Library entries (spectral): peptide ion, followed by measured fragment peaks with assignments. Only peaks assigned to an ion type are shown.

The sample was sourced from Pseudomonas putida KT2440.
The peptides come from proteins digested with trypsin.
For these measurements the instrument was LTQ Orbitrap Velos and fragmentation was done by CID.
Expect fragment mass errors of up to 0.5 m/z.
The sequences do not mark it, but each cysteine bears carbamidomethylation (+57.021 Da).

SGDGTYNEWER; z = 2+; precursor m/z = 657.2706
"490.29","67" = y3;
"491.33","19" = y3 isotope;
"563.25","32" = b6-H2O;
"581.29","25" = b6;
"619.33","45" = y4;
"733.37","100" = y5;
"734.34","39" = y5 isotope;
"824.27","19" = b8;
"896.41","98" = y6;
"897.43","45" = y6 isotope;
"997.43","17" = y7;
"1054.50","40" = y8;
"1055.49","18" = y8 isotope
Confidence: 99%